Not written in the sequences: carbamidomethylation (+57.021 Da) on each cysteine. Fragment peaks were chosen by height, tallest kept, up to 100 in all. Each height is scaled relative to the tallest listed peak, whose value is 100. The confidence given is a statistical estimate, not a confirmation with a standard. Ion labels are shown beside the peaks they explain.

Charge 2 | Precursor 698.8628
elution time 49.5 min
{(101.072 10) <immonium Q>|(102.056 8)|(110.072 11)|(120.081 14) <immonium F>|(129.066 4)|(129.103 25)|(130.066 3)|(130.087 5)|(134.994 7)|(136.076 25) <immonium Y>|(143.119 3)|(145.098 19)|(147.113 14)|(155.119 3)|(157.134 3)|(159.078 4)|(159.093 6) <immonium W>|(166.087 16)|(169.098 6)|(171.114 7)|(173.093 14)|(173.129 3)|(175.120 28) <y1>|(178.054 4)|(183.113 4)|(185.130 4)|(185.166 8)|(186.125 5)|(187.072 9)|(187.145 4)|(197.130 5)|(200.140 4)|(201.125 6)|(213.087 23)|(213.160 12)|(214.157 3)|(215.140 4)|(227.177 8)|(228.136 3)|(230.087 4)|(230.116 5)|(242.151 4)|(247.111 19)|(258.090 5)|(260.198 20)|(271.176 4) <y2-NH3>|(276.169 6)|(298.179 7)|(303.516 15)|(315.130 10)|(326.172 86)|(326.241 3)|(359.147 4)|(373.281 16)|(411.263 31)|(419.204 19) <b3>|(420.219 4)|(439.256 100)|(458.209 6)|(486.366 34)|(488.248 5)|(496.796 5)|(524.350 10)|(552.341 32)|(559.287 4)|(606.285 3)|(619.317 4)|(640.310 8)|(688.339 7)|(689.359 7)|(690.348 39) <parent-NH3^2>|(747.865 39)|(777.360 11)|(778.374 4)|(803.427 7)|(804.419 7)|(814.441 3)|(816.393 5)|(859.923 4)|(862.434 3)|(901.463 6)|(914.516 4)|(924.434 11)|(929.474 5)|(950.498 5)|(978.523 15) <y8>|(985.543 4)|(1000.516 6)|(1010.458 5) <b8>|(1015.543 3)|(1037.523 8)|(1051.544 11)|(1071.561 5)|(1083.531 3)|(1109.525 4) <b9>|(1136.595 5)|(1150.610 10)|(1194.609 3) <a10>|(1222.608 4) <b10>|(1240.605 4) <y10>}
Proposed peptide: RFDGYGWQVLR
Conf.: very likely, 90%
Precursor error: +4.5 ppm
Matched intensity: 17%
Bond coverage: 5 of 10
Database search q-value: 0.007
Protein match: Transketolase (tkt, A0ABT6TK61)
Neutral mass: 1395.711 Da
Order not shown by the fragments: F2-D3, G4-Q8

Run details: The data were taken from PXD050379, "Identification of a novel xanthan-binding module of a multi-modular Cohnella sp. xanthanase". The sample was prepared from Cohnella sp. Sample conditions: strain: 56 VKM B-36720; genome: JAZDQE000000000; material: culture supernatant (secretome); extract: in-gel tryptic digest. Protease for the digest: trypsin. For these measurements the instrument was Q Exactive HF and fragmentation was done by HCD.